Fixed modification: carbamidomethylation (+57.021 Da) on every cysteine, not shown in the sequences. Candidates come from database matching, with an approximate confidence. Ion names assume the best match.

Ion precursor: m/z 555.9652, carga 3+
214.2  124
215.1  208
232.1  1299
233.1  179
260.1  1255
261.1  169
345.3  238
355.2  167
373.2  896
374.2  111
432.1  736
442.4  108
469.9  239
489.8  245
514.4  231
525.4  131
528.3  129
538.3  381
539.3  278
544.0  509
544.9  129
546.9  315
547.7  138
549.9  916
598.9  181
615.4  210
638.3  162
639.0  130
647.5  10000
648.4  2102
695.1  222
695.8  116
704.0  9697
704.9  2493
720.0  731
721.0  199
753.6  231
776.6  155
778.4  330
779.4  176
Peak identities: a2 (232.1), b2 (260.1), a3 (345.3), b3 (373.2), b3 isotope (374.2), y11³⁺ (432.1), y8²⁺ (489.8), y4 (514.4), prec-H2O³⁺ (549.9), y5 (615.4), y11²⁺ (647.5), y12²⁺ (704.0), y13²⁺ (753.6), y6 (778.4), y6 isotope (779.4)
Ranked matches:
  CVIPFASIYTPNKR (confident)
Mods: only the fixed ones; Formula: C76H120N20O20S; Calculated mass: 1664.8708 Da; Share of listed intensity explained: 73%; Bond coverage: 7 of 13; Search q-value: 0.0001; Protein: Protein transport protein SEC23 (CHLRE_03g180850v5, A8JH39); Taxon: Chlamydomonas reinhardtii; Order taken from the database: P4-A6, S7-I8, P11-R14

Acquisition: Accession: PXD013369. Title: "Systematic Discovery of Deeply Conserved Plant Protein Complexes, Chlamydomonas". In terms of species, the sample is from Chlamydomonas reinhardtii. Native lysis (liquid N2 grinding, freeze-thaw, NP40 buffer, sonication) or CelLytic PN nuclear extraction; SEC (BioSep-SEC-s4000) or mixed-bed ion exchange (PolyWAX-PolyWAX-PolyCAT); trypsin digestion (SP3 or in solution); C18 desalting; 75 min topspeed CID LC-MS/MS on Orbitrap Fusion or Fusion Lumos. Experimental condition: run type: fraction series; material: whole cells; fraction: 50. The peptides result from digestion with trypsin. The technique used to fragment the peptides was CID. Expect fragment mass errors of up to 0.5 m/z.